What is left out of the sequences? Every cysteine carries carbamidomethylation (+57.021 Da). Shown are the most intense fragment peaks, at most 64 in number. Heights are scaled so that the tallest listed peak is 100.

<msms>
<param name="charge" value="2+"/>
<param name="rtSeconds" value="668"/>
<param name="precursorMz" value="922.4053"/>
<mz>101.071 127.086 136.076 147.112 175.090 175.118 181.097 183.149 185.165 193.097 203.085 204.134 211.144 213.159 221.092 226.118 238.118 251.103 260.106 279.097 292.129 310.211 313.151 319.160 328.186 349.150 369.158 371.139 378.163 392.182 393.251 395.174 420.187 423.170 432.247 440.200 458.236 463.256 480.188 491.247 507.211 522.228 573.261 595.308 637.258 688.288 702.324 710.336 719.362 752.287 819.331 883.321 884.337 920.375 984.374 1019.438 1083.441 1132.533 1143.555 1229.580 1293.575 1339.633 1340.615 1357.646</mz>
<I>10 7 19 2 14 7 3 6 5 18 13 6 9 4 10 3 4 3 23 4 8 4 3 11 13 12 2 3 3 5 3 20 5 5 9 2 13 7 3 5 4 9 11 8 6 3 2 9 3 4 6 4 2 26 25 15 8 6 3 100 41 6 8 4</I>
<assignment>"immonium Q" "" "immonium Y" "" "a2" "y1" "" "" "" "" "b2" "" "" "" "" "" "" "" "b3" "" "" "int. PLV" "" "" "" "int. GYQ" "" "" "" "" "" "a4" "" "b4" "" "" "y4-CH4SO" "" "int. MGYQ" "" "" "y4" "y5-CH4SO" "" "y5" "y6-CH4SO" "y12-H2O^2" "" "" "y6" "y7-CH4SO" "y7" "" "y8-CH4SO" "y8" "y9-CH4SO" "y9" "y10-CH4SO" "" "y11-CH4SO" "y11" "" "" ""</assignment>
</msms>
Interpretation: AMGYQPLVTMDDAM[+15.9949]ER
Posterior probability: 99%
Modifications: oxidation on M14
Elemental formula: C76H122N20O27S3
Calculated mass: 1842.7950 Da
Matched intensity: 66%
Observed mass: 1842.796 Da
Order taken from the database: A1-M2, P6-L7, A13-E15

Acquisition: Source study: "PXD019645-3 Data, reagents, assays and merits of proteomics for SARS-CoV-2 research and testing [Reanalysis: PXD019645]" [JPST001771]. Conditions of this sample: material: cells. Enzyme used for proteolysis: trypsin. MS instrument: Orbitrap Fusion Lumos.